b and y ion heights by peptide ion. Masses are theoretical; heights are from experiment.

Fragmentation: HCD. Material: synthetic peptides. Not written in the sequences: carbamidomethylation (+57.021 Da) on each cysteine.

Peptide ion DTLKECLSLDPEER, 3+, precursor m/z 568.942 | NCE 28
    mz[175.119]=4 y1
    mz[217.082]=9 b2
    mz[265.632]=24 y4^2
    mz[304.162]=10 y2
    mz[323.146]=5 y5^2
    mz[330.166]=1 b3
    mz[374.171]=3 b6^2
    mz[430.713]=2 b7^2
    mz[433.204]=5 y3
    mz[458.261]=1 b4
    mz[474.229]=8 b8^2
    mz[530.257]=100 y4
    mz[587.304]=3 b5
    mz[645.284]=32 y5
    mz[688.330]=4 y11^2
    mz[744.872]=7 y12^2
    mz[747.334]=19 b6
    mz[758.368]=17 y6
    mz[845.400]=18 y7
    mz[860.418]=9 b7
    mz[947.450]=8 b8
    mz[1175.561]=2 b10

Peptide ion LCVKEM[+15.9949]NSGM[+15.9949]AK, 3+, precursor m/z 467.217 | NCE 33
    mz[147.113]=50 y1
    mz[218.150]=27 y2
    mz[274.122]=45 b2
    mz[365.185]=8 y3
    mz[373.190]=3 b3
    mz[389.185]=3 b6^2
    mz[422.207]=24 y4
    mz[509.239]=26 y5
    mz[514.231]=77 y9^2
    mz[563.765]=88 y10^2
    mz[623.282]=23 y6
    mz[630.328]=3 b5
    mz[643.781]=100 y11^2
    mz[770.317]=14 y7
    mz[777.363]=2 b6
    mz[899.360]=36 y8
    mz[1027.455]=15 y9

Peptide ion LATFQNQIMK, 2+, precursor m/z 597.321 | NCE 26
    mz[147.113]=30 y1
    mz[185.128]=64 b2
    mz[278.153]=26 y2
    mz[286.176]=33 b3
    mz[454.737]=15 y7^2
    mz[505.260]=48 y8^2
    mz[519.296]=6 y4
    mz[540.779]=5 y9^2
    mz[561.303]=3 b5
    mz[633.339]=36 y5
    mz[761.397]=83 y6
    mz[908.466]=67 y7
    mz[916.489]=5 b8
    mz[1009.514]=100 y8
    mz[1080.551]=23 y9

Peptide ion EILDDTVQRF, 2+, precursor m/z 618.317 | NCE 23
    mz[166.086]=14 y1
    mz[243.134]=97 b2
    mz[322.187]=14 y2
    mz[356.218]=13 b3
    mz[450.246]=19 y3
    mz[471.245]=9 b4
    mz[497.254]=21 y8^2
    mz[535.777]=15 b9^2
    mz[549.314]=12 y4
    mz[586.272]=6 b5
    mz[650.362]=17 y5
    mz[687.320]=3 b6
    mz[765.389]=24 y6
    mz[786.388]=3 b7
    mz[880.416]=51 y7
    mz[914.447]=3 b8
    mz[993.500]=100 y8

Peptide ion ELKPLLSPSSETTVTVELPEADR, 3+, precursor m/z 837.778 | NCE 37
    mz[175.119]=56 y1
    mz[243.134]=3 b2
    mz[290.146]=3 y2
    mz[294.143]=7 y5^2
    mz[361.183]=24 y3
    mz[371.229]=3 b3
    mz[490.226]=5 y4
    mz[581.366]=4 b5
    mz[587.278]=100 y5
    mz[694.450]=14 b6
    mz[700.362]=61 y6
    mz[781.482]=14 b7
    mz[829.405]=73 y7
    mz[928.473]=44 y8
    mz[965.567]=3 b9
    mz[1029.521]=84 y9
    mz[1052.599]=4 b10
    mz[1128.589]=20 y10
    mz[1181.641]=4 b11
    mz[1229.637]=10 y11
    mz[1282.689]=2 b12
    mz[1330.685]=3 y12
    mz[1383.737]=3 b13

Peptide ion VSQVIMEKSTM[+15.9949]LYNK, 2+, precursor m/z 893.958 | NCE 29
    mz[147.113]=15 y1
    mz[261.156]=60 y2
    mz[315.166]=100 b3
    mz[414.235]=90 b4
    mz[424.219]=25 y3
    mz[527.319]=45 b5
    mz[537.303]=20 y4
    mz[658.359]=10 b6
    mz[684.339]=5 y5
    mz[687.344]=20 y11^2
    mz[736.878]=5 y12^2
    mz[785.386]=15 y6
    mz[787.402]=15 b7
    mz[800.907]=15 y13^2
    mz[844.423]=15 y14^2
    mz[872.418]=45 y7
    mz[1000.513]=30 y8
    mz[1129.556]=40 y9
    mz[1260.596]=65 y10
    mz[1373.680]=40 y11
    mz[1472.749]=10 y12

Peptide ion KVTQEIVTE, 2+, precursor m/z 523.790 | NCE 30
    mz[148.060]=41 y1
    mz[228.171]=2 b2
    mz[249.108]=100 y2
    mz[293.663]=2 b5^2
    mz[329.218]=2 b3
    mz[348.177]=4 y3
    mz[350.205]=4 b6^2
    mz[450.263]=7 b8^2
    mz[586.320]=19 b5
    mz[699.404]=39 b6
    mz[798.472]=47 b7
    mz[899.520]=11 b8

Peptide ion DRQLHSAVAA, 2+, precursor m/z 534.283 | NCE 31
    mz[161.092]=7 y2
    mz[260.160]=3 y3
    mz[325.672]=17 b5^2
    mz[369.188]=48 b6^2
    mz[404.707]=100 b7^2
    mz[454.241]=62 b8^2
    mz[476.770]=2 y9^2
    mz[489.759]=25 b9^2
    mz[513.278]=5 b4
    mz[555.289]=2 y6
    mz[650.337]=11 b5
    mz[737.369]=3 b6
    mz[808.406]=10 b7
    mz[907.474]=4 b8

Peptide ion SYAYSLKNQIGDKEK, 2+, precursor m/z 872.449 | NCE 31
    mz[147.113]=8 y1
    mz[251.103]=67 b2
    mz[276.155]=17 y2
    mz[322.140]=100 b3
    mz[404.250]=42 y3
    mz[485.203]=8 b4
    mz[572.235]=17 b5
    mz[576.299]=50 y5
    mz[630.351]=17 y11^2
    mz[689.383]=17 y6
    mz[711.883]=50 y12^2
    mz[747.402]=58 y13^2
    mz[799.396]=42 b14^2
    mz[828.933]=8 y14^2
    mz[927.457]=8 b8
    mz[931.484]=58 y8
    mz[1055.516]=17 b9
    mz[1059.579]=50 y9
    mz[1168.600]=17 b10
    mz[1172.663]=25 y10
    mz[1259.695]=58 y11
    mz[1340.648]=25 b12
    mz[1422.759]=25 y12
    mz[1493.796]=17 y13

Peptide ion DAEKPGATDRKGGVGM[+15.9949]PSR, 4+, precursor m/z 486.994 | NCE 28
    mz[180.106]=13 y3^2
    mz[187.071]=20 b2
    mz[359.204]=100 y3
    mz[501.256]=87 y15^3
    mz[529.591]=20 b16^3
    mz[543.955]=27 y16^3
    mz[563.261]=13 y5
    mz[586.969]=40 y17^3
    mz[610.648]=7 y18^3
    mz[691.855]=7 b14^2
    mz[751.381]=27 y15^2

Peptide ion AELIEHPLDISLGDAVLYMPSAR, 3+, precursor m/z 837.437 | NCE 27
    mz[201.087]=4 b2
    mz[314.171]=5 b3
    mz[430.241]=22 y4
    mz[468.752]=3 y8^2
    mz[561.281]=25 y5
    mz[609.822]=4 b11^2
    mz[693.357]=4 b6
    mz[694.875]=3 b13^2
    mz[724.345]=56 y6
    mz[752.388]=26 b14^2
    mz[787.907]=19 b15^2
    mz[837.429]=100 y7
    mz[893.983]=5 b17^2
    mz[936.497]=16 y8
    mz[1007.534]=5 y9
    mz[1018.520]=4 b9
    mz[1122.561]=4 y10
    mz[1131.604]=12 b10
    mz[1179.583]=9 y11
    mz[1218.636]=10 b11
    mz[1503.769]=5 b14
    mz[1574.806]=4 b15

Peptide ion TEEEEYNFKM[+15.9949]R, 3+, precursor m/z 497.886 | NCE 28
    mz[175.119]=5 y1
    mz[231.098]=44 b2
    mz[322.154]=7 y2
    mz[356.184]=4 y5^2
    mz[360.140]=2 b3
    mz[437.716]=14 y6^2
    mz[450.249]=6 y3
    mz[502.237]=16 y7^2
    mz[566.758]=25 y8^2
    mz[597.318]=7 y4
    mz[631.280]=100 y9^2
    mz[695.801]=25 y10^2
    mz[711.361]=11 y5
    mz[874.424]=8 y6
    mz[1003.467]=4 y7

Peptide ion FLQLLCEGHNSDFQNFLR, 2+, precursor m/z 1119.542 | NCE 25
    mz[175.119]=30 y1
    mz[261.160]=7 b2
    mz[288.203]=14 y2
    mz[389.218]=52 b3
    mz[435.271]=8 y3
    mz[502.302]=42 b4
    mz[549.314]=20 y4
    mz[615.386]=34 b5
    mz[677.373]=16 y5
    mz[775.417]=16 b6
    mz[812.352]=37 y13^2
    mz[824.441]=73 y6
    mz[868.894]=44 y14^2
    mz[904.460]=17 b7
    mz[925.436]=84 y15^2
    mz[939.468]=16 y7
    mz[961.481]=14 b8
    mz[989.465]=73 y16^2
    mz[1026.500]=41 y8
    mz[1046.007]=17 y17^2
    mz[1098.540]=48 b9
    mz[1140.543]=67 y9
    mz[1212.583]=28 b10
    mz[1277.602]=48 y10
    mz[1299.615]=8 b11
    mz[1334.624]=86 y11
    mz[1414.642]=50 b12
    mz[1463.666]=40 y12
    mz[1623.697]=100 y13
    mz[1689.769]=8 b14
    mz[1736.781]=38 y14
    mz[1849.865]=17 y15